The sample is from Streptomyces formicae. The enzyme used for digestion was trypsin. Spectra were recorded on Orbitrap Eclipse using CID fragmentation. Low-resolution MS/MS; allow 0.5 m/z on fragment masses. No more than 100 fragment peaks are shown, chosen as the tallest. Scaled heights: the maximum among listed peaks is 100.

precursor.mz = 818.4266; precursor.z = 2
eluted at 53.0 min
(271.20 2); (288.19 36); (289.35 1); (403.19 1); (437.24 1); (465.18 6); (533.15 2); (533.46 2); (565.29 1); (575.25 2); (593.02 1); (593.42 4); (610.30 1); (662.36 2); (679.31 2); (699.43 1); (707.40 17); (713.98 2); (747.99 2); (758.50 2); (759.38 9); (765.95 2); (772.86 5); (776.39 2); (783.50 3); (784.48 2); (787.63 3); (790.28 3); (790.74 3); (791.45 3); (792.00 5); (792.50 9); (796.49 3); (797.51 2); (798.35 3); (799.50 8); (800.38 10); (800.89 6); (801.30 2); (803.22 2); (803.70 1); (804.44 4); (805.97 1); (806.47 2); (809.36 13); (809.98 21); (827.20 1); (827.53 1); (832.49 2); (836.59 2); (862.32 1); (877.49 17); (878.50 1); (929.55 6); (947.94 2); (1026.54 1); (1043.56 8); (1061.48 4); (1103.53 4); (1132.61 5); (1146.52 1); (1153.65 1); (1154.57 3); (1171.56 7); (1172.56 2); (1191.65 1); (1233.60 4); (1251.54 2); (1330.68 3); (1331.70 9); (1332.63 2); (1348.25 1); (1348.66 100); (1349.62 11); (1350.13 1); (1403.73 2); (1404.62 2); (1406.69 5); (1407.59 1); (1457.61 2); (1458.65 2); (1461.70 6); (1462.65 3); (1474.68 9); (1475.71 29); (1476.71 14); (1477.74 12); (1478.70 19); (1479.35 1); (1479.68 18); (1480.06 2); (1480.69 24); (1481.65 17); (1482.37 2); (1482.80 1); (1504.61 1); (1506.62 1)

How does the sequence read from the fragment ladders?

A precursor at m/z 818.4266 with charge 2+ means a neutral mass of 1634.839 Da.

The y series is read from the C-terminus and starts from water plus a proton (19.018):
y2 288.19: +269.17 = a mass that would fit L/I + R
y3 403.19: +115.00 = D
y 662.36: +259.17 = a mass that would fit C(+57.02) + V, or M + Q
y 759.38: +97.02 = P
y 929.55: +170.17 = a mass that would fit A + V, or G + L/I
y 1171.56: +242.01 = a mass that would fit E + L/I, or N + Q
Subtracting the last y ion from MH+: 464.29 = C(+57.02) with the terminal +304.21

b series read N-terminus first; origin at a proton (1.007):
b2 593.42: +592.41 = a mass that would fit C(+57.02) + Q, after taking off the terminal +304.21
b3 707.40: +113.98 = N
b5 877.49: +170.09 = a mass that would fit A + V, or G + L/I
b7 1061.48: +183.99 = a mass that would fit A + L/I, or P + S
b8 1132.61: +71.13 = A
b9 1233.60: +100.99 = T
b10 1348.66: +115.06 = D
b11 1461.70: +113.04 = L/I
Spacing between the final b ion and MH+ minus water: 156.14 = R

Between the cleavages of b 593.42 and y 1171.56, by the precursor mass: 128.13 = Q
Between the cleavages of b 1061.48 and y 662.36, by the precursor mass: 86.99 = S

Together the steps give [TMTpro]-C[Carbamidomethyl]QN[170.09]PSATDLR, with each open stretch written as its mass. L = Leu or Ile.

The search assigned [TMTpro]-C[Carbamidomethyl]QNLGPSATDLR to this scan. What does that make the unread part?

LG accounts for the 170.09 gap (calc. 170.106).
The whole peptide comes to 1634.837 Da, against 1634.839 measured.

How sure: high, 99%
Peak identities:
mz,ion
1348.66,b10
288.19,y2
707.40,b3
877.49,b5
809.36,precursor-H2O++
1349.62,b10 isotope
759.38,y7
1331.70,b10-NH3
792.50,a4
1171.56,y11
929.55,y9
1461.70,b11
1132.61,b8
593.42,b2
1233.60,b9
1061.48,b7
1462.65,b11 isotope
1330.68,b10-H2O
798.35,y8-H2O
1154.57,y11-NH3
1172.56,y11 isotope
1332.63,b10-NH3 isotope
662.36,y6
403.19,y3
878.50,b5 isotope